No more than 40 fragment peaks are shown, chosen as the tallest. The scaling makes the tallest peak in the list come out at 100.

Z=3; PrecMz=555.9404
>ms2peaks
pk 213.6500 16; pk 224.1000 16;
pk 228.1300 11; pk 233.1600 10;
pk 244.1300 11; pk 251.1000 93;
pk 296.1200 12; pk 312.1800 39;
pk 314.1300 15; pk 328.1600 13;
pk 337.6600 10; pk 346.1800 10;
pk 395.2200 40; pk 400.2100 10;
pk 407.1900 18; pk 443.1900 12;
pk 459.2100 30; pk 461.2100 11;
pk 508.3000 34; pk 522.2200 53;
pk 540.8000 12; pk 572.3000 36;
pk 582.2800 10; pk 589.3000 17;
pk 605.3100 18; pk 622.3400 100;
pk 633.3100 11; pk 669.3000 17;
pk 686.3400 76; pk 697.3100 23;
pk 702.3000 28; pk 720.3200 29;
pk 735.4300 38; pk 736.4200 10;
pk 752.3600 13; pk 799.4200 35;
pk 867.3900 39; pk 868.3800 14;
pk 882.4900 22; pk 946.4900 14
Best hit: DYKDPTFLNLM[Oxidation]HR
Confidence: 99%
Other contenders: -
Modified residues: oxidation on M11 | Elemental formula: C74H112N20O22S | Calculated monoisotopic mass: 1664.7981 Da | Mass error: +0.8 ppm | Cleavages seen: 8 of 12 | From protein: Cytochrome P450 2C11 (Cyp2c11, P08683) | Protein positions: 188-200 | Taxon: Rattus norvegicus | Termini: one end was not made by the enzyme | Residues the ladder does not order: D1-K3, P5-T6, H12-R13
What each peak is: 312.1800 -> y_2, 459.2100 -> y_3, 572.3000 -> y_4, 686.3400 -> y_5, 799.4200 -> y_6, 400.2100 -> y_6++, 946.4900 -> y_7, 407.1900 -> b_3, 522.2200 -> b_4, 720.3200 -> b_6, 867.3900 -> b_7, 508.3000 -> y_4-CH4SO, 622.3400 -> y_5-CH4SO, 735.4300 -> y_6-CH4SO, 882.4900 -> y_7-CH4SO, 702.3000 -> b_6-H2O, 669.3000 -> b_11-NH3++, 251.1000 -> a_2, 244.1300 -> int(KD)

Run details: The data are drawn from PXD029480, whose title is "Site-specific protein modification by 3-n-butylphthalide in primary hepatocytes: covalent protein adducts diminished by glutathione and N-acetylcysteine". The sample was prepared from Rattus norvegicus. Digest: trypsin. Spectra were acquired on Q Exactive HF-X.